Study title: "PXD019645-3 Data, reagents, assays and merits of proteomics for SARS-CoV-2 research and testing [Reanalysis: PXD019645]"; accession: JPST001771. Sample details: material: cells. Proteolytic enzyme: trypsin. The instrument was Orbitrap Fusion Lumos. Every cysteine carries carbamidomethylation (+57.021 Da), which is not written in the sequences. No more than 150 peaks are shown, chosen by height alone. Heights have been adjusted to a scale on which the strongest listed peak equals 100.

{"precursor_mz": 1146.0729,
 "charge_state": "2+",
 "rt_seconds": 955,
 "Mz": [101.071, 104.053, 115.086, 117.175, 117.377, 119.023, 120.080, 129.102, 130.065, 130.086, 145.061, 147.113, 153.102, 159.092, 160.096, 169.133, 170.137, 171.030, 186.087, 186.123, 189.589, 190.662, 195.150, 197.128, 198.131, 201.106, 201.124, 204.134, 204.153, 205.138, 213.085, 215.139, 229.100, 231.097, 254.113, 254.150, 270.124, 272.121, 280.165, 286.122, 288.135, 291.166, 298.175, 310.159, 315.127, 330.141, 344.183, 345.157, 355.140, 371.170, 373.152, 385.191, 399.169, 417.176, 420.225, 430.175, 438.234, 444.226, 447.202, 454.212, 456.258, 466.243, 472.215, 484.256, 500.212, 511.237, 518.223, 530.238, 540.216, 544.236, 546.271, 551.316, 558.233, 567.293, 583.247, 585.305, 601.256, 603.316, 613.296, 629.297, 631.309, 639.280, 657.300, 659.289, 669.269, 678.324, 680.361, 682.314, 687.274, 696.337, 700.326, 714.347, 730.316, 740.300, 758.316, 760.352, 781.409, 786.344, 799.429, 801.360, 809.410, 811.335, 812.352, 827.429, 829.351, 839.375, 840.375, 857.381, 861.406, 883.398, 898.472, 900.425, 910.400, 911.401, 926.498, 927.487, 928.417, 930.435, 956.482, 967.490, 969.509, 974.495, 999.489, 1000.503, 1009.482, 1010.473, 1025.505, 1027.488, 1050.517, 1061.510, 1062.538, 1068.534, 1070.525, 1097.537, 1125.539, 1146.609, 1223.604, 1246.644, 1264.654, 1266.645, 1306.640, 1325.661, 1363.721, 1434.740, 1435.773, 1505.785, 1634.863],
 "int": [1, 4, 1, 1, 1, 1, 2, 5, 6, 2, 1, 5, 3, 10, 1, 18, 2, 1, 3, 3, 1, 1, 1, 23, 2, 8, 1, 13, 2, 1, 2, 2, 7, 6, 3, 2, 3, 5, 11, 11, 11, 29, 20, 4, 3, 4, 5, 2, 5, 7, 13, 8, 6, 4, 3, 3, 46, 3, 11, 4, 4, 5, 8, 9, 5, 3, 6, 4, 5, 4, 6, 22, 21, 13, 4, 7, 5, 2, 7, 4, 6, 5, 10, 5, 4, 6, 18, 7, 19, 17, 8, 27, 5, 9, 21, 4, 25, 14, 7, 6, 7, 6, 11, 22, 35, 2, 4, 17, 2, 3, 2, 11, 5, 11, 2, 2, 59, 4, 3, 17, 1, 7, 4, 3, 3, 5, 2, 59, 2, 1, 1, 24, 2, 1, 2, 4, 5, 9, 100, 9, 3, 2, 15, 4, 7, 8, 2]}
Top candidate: VPMGSGQEAAVPVTWTEIFSGK (prob. 0.99)
Modified residues: none | Molecular formula: C103H159N25O32S | Error: +0.4 ppm | Cleavages seen: 16 of 21 | Neutral mass: 2290.131 Da | Order taken from the database: V1-P2, M3-G4, S5-Q7, P12-V13
Assignments:
101.071 immonium Q
104.053 immonium M
120.080 immonium F
129.102 y1-H2O+
130.086 y1-NH3+
145.061 internal GS
147.113 y1+
159.092 immonium W
160.096 immonium W M+1
169.133 a2+
170.137 a2+ M+1
186.087 internal GQ
186.123 y2-H2O+
197.128 b2+
198.131 b2+ M+1
201.106 internal PM-CO
201.124 internal VT
204.134 y2+
205.138 y2+ M+1
213.085 internal TE-H2O
229.100 internal PM
231.097 internal TE
270.124 internal TW-H2O
280.165 internal PVT-H2O
286.122 internal PMG
288.135 internal TW
291.166 y3+
298.175 internal PVT
310.159 b3-H2O+
315.127 internal GQE
330.141 internal GSGQ
344.183 internal TEI
373.152 internal PMGS
385.191 b4+
417.176 internal WTE
420.225 y4-H2O+
430.175 internal PMGSG
438.234 y4+
454.212 b5-H2O+
484.256 internal PVTW
511.237 b6-H2O+
518.223 internal TWTE
551.316 y5+
558.233 internal PMGSGQ
585.305 internal PVTWT
657.300 b7+
680.361 y6+
714.347 internal PVTWTE
781.409 y7+
786.344 b8+
809.410 y15-NH3++
839.375 b9-H2O+
857.381 b9+
900.425 a10+
910.400 b10-H2O+
928.417 b10+
967.490 y8+
999.489 a11+
1009.482 b11-H2O+
1027.488 b11+
1050.517 y9-H2O+
1068.534 y9+
1223.604 b13+
1246.644 y11-H2O+
1264.654 y11+
1306.640 b14-H2O+
1363.721 y12+
1505.785 y14+